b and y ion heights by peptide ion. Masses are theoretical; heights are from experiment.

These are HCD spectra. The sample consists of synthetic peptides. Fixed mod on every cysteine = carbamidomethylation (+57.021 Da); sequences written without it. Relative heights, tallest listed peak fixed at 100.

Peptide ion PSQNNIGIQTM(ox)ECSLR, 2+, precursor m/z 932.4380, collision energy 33
175.12=100 <y1>
313.15=42 <b3>
427.19=50 <b4>
541.24=83 <b5>
654.32=56 <b6>
1210.56=54 <y10>

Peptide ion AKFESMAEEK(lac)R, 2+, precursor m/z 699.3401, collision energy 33
175.12=15 <y1>
200.14=28 <b2>
347.21=12 <b3>
375.24=14 <y2>
476.25=4 <b4>
504.28=6 <y3>
563.28=2 <b5>
633.32=10 <y4>
663.82=12 <y10^2+>
694.32=2 <b6>
704.36=25 <y5>
835.40=18 <y6>
922.43=55 <y7>
1051.47=54 <y8>
1198.54=100 <y9>

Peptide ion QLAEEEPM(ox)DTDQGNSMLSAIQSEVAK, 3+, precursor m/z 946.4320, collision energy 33
147.11=100 <y1>
218.15=64 <y2>
242.15=49 <b2>
533.29=34 <y5>
661.35=36 <y6>
774.44=50 <y7>
845.47=29 <y8>
932.50=96 <y9>
1020.96=60 <y19^2+>
1045.59=42 <y10>
1069.49=38 <y20^2+>

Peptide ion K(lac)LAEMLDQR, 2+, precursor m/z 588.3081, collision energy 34
175.12=16 <y1>
303.18=50 <y2>
314.21=14 <b2>
385.24=14 <b3>
418.20=3 <y3>
514.29=2 <b4>
531.29=6 <y4>
662.33=20 <y5>
791.37=23 <y6>
862.41=100 <y7>
975.49=25 <y8>

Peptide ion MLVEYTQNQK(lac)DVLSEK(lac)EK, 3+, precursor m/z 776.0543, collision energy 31
147.11=15 <y1>
245.13=100 <b2>
276.16=13 <y2>
344.20=39 <b3>
403.22=10 <y6^2+>
473.24=20 <b4>
476.27=33 <y3>
605.31=17 <y4>
610.32=16 <y9^2+>
636.31=3 <b5>
692.35=82 <y5>
737.35=6 <b6>
761.37=2 <b12^2+>
805.43=70 <y6>
865.41=1 <b7>
904.50=26 <y7>
979.46=6 <b8>
991.98=1 <y15^2+>
1019.53=50 <y8>
1219.64=28 <y9>
1347.70=5 <y10>
1461.74=11 <y11>

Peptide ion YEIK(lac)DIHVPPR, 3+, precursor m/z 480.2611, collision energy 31
175.12=44 <y1>
272.17=12 <y2>
293.11=27 <b2>
303.18=11 <y5^2+>
359.72=9 <y6^2+>
361.17=3 <b5^2+>
369.22=100 <y3>
406.20=5 <b3>
417.24=7 <y7^2+>
468.29=25 <y4>
517.29=16 <y8^2+>
573.84=27 <y9^2+>
584.31=3 <b9^2+>
605.35=13 <y5>
638.36=8 <y10^2+>
718.44=10 <y6>
721.34=4 <b5>
833.46=16 <y7>
1033.58=5 <y8>

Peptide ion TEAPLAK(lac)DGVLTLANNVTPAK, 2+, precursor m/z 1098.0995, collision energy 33
147.11=63 <y1>
218.15=24 <y2>
231.10=41 <b2>
302.13=22 <b3>
315.20=100 <y3>
399.19=26 <b4>
416.25=56 <y4>
512.27=31 <b5>
515.32=17 <y5>
743.40=26 <y7>
814.44=46 <y8>
927.53=19 <y9>
947.54=21 <y18^2+>
1028.57=50 <y10>
1054.54=29 <b10>
1141.66=100 <y11>
1297.75=60 <y13>
1412.77=78 <y14>
1612.89=64 <y15>
1683.93=36 <y16>

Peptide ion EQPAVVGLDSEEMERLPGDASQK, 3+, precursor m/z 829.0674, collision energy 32
147.11=29 <y1>
258.11=49 <b2>
275.17=10 <y2>
355.16=6 <b3>
362.20=18 <y3>
426.20=19 <b4>
433.24=36 <y4>
525.27=13 <b5>
548.27=3 <y5>
605.29=1 <y6>
680.83=4 <y12^2+>
702.34=24 <y7>
745.35=4 <y13^2+>
788.87=18 <y14^2+>
794.44=1 <b8>
846.38=9 <y15^2+>
902.92=8 <y16^2+>
909.47=11 <b9>
931.43=100 <y17^2+>
971.53=7 <y9>
980.97=51 <y18^2+>
1030.50=21 <y19^2+>
1066.02=10 <y20^2+>
1100.57=1 <y10>
1114.55=89 <y21^2+>
1231.61=7 <y11>
1254.58=5 <b12>
1360.65=2 <y12>
1576.73=4 <y14>
1691.75=1 <y15>

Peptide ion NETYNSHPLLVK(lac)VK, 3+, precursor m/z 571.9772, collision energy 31
147.11=58 <y1>
244.09=42 <b2>
246.18=21 <y2>
345.14=10 <b3>
434.80=22 <y7^2+>
446.30=23 <y3>
503.33=25 <y8^2+>
508.20=2 <b4>
545.37=12 <y4>
546.84=20 <y9^2+>
603.86=33 <y10^2+>
658.45=23 <y5>
685.40=61 <y11^2+>
709.28=2 <b6>
735.92=60 <y12^2+>
771.53=10 <y6>
784.41=6 <b13^2+>
800.44=37 <y13^2+>
868.59=100 <y7>
1005.65=4 <y8>
1056.47=1 <b9>
1092.68=7 <y9>
1169.56=2 <b10>

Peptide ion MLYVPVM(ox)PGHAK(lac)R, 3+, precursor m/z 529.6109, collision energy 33
175.12=11 <y1>
245.13=40 <b2>
292.17=1 <y4^2+>
320.68=1 <y5^2+>
369.21=10 <y6^2+>
375.24=2 <y2>
408.20=19 <b3>
442.72=22 <y7^2+>
446.27=7 <y3>
492.26=5 <y8^2+>
540.78=75 <y9^2+>
583.33=6 <y4>
590.32=10 <y10^2+>
640.35=6 <y5>
737.41=100 <y6>
884.44=17 <y7>
983.51=4 <y8>
1080.56=21 <y9>

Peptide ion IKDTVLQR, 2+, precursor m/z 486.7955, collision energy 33
175.12=9 <y1>
242.19=5 <b2>
303.18=2 <y2>
357.21=4 <b3>
416.26=10 <y3>
430.25=26 <y7^2+>
515.33=7 <y4>
557.33=1 <b5>
616.38=29 <y5>
731.40=100 <y6>
859.50=13 <y7>

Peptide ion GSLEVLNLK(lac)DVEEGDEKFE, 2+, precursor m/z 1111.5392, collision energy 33
258.14=62 <b3>
387.19=100 <b4>
423.22=70 <y3>
552.27=69 <y4>
724.31=54 <y6>
1081.47=40 <y9>
1196.50=40 <y10>
1396.61=68 <y11>